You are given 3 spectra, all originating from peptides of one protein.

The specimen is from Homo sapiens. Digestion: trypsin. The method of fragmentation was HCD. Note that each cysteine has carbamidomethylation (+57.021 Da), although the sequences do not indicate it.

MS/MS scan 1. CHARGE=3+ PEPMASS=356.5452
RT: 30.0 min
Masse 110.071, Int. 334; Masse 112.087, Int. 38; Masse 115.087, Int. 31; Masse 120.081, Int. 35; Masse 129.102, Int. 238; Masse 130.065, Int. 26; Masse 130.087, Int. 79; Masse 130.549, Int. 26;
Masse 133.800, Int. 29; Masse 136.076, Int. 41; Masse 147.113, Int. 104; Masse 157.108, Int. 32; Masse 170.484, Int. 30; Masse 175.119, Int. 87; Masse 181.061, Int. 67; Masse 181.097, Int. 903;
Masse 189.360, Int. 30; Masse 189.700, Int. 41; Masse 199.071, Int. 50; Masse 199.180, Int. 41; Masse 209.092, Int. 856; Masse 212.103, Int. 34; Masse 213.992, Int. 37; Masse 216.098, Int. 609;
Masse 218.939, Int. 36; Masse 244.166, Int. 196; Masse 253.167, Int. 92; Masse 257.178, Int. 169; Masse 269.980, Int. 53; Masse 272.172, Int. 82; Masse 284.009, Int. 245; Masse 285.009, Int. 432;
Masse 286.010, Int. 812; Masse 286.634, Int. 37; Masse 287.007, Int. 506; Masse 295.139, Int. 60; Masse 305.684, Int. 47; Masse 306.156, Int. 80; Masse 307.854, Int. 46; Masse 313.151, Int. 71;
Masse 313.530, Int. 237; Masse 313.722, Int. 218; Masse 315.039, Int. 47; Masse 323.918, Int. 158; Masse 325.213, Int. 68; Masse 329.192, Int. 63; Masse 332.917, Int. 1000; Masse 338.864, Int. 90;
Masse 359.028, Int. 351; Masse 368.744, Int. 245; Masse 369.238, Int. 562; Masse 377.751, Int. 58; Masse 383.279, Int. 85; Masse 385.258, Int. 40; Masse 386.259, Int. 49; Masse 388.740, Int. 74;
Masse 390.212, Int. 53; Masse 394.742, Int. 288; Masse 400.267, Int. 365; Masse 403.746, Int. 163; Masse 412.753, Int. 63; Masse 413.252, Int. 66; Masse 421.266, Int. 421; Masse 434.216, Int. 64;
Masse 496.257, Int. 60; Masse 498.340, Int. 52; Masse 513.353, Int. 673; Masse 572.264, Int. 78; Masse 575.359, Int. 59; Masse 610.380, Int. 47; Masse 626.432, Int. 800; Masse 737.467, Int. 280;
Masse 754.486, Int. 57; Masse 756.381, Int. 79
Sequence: EPSQLLRPK
Confidence in the match: very high
Identified fragments: R-NH3 immonium at 112.087, y1-H2O at 129.102, y1-NH3 at 130.087, y1 at 147.113, b2-H2O at 209.092, y2 at 244.166, y4 2+ at 257.178, int PSQ-H2O at 295.139, int PSQ at 313.151, y8 3+ at 313.530, y5 2+ at 313.722, y6-NH3 2+ at 369.238, y6 2+ at 377.751, int LLR at 383.279, y3 at 400.267, y7-NH3 2+ at 412.753, y7-NH3 2+ iso1 at 413.252, y7 2+ at 421.266, y4 at 513.353, y5 at 626.432, y6-NH3 at 737.467, y6 at 754.486

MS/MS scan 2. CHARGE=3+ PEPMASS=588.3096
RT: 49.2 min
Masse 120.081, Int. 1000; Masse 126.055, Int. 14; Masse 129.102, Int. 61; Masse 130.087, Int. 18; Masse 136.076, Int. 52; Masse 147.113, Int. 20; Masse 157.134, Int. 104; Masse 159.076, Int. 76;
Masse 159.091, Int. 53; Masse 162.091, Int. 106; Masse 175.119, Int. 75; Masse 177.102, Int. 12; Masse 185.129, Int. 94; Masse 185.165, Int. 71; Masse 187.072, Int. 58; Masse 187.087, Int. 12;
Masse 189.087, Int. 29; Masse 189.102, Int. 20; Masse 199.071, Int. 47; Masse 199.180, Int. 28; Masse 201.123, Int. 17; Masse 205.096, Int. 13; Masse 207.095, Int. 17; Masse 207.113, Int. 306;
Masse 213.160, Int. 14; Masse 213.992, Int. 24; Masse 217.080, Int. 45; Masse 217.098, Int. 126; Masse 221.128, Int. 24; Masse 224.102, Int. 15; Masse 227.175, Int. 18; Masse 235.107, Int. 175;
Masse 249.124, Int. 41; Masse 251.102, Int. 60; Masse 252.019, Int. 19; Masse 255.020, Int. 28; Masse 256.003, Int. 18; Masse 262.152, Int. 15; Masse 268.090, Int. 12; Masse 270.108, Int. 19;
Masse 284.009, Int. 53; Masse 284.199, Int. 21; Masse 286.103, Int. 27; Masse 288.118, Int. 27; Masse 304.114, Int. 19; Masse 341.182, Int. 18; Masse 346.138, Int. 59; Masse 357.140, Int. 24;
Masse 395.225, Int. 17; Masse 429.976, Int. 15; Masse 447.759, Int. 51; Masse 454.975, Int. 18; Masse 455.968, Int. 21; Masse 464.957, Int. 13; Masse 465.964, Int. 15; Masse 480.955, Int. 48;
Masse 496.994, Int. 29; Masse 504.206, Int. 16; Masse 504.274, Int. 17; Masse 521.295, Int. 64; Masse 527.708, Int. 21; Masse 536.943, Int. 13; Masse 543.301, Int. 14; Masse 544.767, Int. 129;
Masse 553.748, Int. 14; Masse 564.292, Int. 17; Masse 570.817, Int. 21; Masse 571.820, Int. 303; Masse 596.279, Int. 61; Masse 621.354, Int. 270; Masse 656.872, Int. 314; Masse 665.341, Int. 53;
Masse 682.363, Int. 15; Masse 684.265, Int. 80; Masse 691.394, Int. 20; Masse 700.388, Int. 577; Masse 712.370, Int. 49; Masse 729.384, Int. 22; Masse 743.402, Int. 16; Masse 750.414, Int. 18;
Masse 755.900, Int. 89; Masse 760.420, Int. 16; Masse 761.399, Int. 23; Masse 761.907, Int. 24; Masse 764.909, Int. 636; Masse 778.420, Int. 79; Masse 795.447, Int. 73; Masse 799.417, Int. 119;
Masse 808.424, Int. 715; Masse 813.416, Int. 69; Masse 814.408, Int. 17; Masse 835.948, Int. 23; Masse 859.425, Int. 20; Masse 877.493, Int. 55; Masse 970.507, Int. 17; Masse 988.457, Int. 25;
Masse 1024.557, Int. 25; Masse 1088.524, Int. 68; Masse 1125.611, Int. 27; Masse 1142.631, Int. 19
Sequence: FSESAVTFVLTYRSR
Confidence in the match: very high
Identified fragments: F immonium at 120.081, Y immonium at 136.076, int SA at 159.076, y1 at 175.119, int VL-CO at 185.165, int SE-CO at 189.087, int SE-H2O at 199.071, int VT at 201.123, a2 at 207.113, int VL at 213.160, int SE at 217.080, b2-H2O at 217.098, int TF-CO at 221.128, b2 at 235.107, int TF at 249.124, y2 at 262.152, int ESA-H2O at 270.108, int SES-H2O at 286.103, int ESA at 288.118, int SES at 304.114, b3-H2O at 346.138, y7 2+ at 447.759, b5-H2O at 504.206, y8 2+ at 521.295, y4-NH3 at 564.292, y9 2+ at 571.820, y10 2+ at 621.354, y11 2+ at 656.872, y5-NH3 at 665.341, y5 at 682.363, y12 2+ at 700.388, y13-H2O 2+ at 755.900, y13 2+ at 764.909, y6-NH3 at 778.420, y6 at 795.447, y14-H2O 2+ at 799.417, y14 2+ at 808.424, y7-NH3 at 877.493, y8-NH3 at 1024.557, y9-NH3 at 1125.611, y9 at 1142.631

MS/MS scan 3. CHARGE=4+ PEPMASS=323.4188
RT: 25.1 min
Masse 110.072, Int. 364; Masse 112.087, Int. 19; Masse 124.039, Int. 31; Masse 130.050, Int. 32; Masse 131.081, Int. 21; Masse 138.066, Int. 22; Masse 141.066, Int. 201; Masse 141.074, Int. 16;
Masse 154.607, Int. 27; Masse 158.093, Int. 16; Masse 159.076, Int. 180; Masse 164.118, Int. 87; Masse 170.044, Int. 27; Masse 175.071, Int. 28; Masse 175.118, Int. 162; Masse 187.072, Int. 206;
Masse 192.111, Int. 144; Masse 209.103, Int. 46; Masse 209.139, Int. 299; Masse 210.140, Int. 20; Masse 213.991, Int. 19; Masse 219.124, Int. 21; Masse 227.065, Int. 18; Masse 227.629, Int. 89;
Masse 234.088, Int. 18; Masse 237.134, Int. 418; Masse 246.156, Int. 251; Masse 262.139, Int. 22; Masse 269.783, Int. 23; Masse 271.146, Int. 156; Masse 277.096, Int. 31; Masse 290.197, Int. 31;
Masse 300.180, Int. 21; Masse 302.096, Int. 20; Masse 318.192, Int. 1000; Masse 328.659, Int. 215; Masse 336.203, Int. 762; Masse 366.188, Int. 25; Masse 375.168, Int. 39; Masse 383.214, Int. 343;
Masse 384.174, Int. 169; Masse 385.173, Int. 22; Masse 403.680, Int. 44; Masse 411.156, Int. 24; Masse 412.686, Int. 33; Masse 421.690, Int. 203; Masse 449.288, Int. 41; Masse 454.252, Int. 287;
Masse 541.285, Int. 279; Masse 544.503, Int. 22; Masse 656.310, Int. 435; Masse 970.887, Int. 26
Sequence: HVVLGEDSAHAR
Confidence in the match: very high
Identified fragments: H immonium at 110.072, R-NH3 immonium at 112.087, int SA-CO at 131.081, int SA-H2O at 141.066, y1-NH3 at 158.093, int SA at 159.076, y1 at 175.118, int GE at 187.072, y3 2+ at 192.111, int AH at 209.103, a2 at 209.139, b2-H2O at 219.124, y4 2+ at 227.629, b2 at 237.134, y2 at 246.156, y5-H2O 2+ at 262.139, y5 2+ at 271.146, int GED at 302.096, b3-H2O at 318.192, y6 2+ at 328.659, b3 at 336.203, y3-NH3 at 366.188, y3 at 383.214, y7-H2O 2+ at 384.174, y8-H2O 2+ at 412.686, y8 2+ at 421.690, b4 at 449.288, y4 at 454.252, y5 at 541.285, y6 at 656.310

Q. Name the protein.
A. SH2 domain-containing protein 2A (SH2D2A, Q9NP31).

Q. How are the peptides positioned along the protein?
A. FSESAVTFVLTYRSR (121-135), HVVLGEDSAHAR (151-162), EPSQLLRPK (238-246).

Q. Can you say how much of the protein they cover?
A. 36 of 389 residues (9%).